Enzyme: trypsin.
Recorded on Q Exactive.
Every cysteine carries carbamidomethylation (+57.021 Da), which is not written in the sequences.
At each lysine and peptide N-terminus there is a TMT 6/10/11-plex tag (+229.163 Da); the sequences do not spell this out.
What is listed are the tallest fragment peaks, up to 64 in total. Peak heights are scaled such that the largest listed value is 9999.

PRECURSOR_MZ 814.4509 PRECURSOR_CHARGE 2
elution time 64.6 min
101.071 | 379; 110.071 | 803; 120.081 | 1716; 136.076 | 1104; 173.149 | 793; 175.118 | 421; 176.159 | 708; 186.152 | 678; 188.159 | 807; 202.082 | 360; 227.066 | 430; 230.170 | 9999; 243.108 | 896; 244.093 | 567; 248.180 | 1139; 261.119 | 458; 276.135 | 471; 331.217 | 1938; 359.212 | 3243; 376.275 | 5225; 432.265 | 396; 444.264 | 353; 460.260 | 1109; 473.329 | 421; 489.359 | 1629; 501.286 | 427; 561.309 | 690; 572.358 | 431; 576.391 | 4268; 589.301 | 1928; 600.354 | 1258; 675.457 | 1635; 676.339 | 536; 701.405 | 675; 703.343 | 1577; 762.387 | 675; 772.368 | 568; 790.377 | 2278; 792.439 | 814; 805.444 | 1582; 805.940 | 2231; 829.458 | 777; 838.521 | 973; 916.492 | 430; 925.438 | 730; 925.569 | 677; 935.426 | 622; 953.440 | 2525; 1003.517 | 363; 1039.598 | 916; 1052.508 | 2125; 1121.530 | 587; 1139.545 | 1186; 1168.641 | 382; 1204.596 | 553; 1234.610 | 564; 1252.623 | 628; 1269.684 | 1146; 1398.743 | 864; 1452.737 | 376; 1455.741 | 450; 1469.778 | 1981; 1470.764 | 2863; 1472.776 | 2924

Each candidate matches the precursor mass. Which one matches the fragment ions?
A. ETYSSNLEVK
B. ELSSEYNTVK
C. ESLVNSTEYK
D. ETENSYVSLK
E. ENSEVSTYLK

D fits best. Matched b and y ion counts: 6 for A, 6 for B, 4 for C, 17 for D and 6 for E.

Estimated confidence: 99%
Matched peaks: y1 = 376.275, y2 = 489.359, y3 = 576.391, y4 = 675.457, y5 = 838.521, y7 = 1039.598, y8 = 1168.641, y9 = 1269.684, b1 = 359.212, b2 = 460.260, b3 = 589.301, b4 = 703.343, b5 = 790.377, b6 = 953.440, b7 = 1052.508, b8 = 1139.545, b9 = 1252.623, b5-H2O = 772.368, b6-H2O = 935.426, b8-H2O = 1121.530, b9-H2O = 1234.610, a1 = 331.217, a2 = 432.265, a3 = 561.309, a5 = 762.387, parent-H2O++ = 805.444, parent-NH3++ = 805.940, NS internal = 202.082, EN internal = 244.093, immonium Y = 136.076, intact tag = 230.170